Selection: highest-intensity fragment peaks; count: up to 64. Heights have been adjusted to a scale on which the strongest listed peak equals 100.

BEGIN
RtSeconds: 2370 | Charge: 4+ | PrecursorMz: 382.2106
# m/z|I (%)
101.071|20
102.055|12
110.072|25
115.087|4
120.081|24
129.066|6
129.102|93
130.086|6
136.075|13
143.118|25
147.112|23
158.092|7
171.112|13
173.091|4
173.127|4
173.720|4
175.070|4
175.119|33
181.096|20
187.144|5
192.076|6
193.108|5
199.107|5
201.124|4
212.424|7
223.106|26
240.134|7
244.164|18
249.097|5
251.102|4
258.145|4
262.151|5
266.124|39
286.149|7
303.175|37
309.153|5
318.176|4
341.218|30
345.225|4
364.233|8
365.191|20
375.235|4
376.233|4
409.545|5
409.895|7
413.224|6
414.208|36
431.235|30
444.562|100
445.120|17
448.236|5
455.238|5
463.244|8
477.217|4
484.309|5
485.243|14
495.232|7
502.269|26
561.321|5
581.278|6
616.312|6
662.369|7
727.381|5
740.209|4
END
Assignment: (+57.02)-AHVSFKPTVAQQR
Match confidence: 70%
Close rivals: AH(+57.02)VSFKPTVAQQR, 20%
The doubt is over which residue is modified.
Protein match: Inter-alpha-trypsin inhibitor heavy chain H2 (ITIH2, P19823)
Location: 247-259
Precursor neutral mass: 1524.813 Da
Annotated peaks (top candidate): a1 (101.071) | H immonium (110.072) | F immonium (120.081) | b1 (129.066) | y1-NH3 (158.092) | y1 (175.119) | b2 (266.124) | y2-NH3 (286.149) | y2 (303.175) | b3 (365.191) | y3-H2O (413.224) | y3-NH3 (414.208) | y3 (431.235) | b8++ (463.244) | y4-NH3 (485.243) | y4 (502.269) | b5-H2O (581.278) | b6 (727.381)

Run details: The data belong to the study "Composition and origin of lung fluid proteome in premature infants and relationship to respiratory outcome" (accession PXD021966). The sample was taken from Homo sapiens. Recorded for this sample: material: blood plasma; clinical group: intubated premature infant with lung injury. Digestion enzyme: trypsin. The measurements used Q Exactive as the mass spectrometer and HCD for fragmentation.